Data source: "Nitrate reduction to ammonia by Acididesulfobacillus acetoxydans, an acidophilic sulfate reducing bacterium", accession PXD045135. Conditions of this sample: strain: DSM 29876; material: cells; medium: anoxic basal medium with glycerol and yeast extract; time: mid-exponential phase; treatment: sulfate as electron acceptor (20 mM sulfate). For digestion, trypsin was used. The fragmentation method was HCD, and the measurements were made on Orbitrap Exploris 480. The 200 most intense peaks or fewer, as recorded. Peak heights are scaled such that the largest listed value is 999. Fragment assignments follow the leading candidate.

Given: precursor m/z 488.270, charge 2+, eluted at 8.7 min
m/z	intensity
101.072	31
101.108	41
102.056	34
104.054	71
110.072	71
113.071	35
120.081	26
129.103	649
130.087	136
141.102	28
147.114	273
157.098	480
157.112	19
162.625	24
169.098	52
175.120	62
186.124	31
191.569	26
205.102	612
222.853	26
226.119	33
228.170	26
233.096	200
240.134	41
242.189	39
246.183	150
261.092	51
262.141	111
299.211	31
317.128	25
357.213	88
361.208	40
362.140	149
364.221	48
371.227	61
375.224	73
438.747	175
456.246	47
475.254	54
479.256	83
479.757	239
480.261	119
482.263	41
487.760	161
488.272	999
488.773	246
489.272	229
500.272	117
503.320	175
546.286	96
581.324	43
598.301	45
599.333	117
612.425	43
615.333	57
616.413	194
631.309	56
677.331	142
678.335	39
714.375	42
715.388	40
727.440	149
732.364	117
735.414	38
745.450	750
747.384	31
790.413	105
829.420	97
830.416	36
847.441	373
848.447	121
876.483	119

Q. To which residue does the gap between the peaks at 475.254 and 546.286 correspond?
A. The gap equals 71.032 and corresponds to alanine (A), which has a residue mass of 71.037.

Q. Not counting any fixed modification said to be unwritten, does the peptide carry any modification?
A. No, none to report.

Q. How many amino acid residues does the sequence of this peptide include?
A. Peptide length = 9 residues.

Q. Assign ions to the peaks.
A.
147.114,y1
262.141,y2
361.208,y3
475.254,y4
546.286,y5
677.331,y6
790.413,y7
847.441,y8
186.124,b2
299.211,b3
615.333,b6
829.420,b8
129.103,y1-H2O
130.087,y1-NH3
169.098,b2-NH3
598.301,b6-NH3
101.108,a1
479.256,precursor-H2O 2+
479.757,precursor-NH3 2+
488.272,precursor 2+
317.128,int. MAN
104.054,imm(M)
480.261,precursor-NH3 2+ iso1
488.773,precursor 2+ iso1
489.272,precursor 2+ iso2
678.335,y6 iso1
830.416,b8 iso1
848.447,y8 iso1

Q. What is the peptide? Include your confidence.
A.
1. KGLMANVDK (99%)

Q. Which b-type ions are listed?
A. b2, b3, b6 and b8.

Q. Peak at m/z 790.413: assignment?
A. The peak at m/z 790.413 is the ion y7, which here means the last 7 residues (LMANVDK), charge 1+.

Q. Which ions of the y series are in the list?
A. y1, y2, y3, y4, y5, y6, y7 and y8.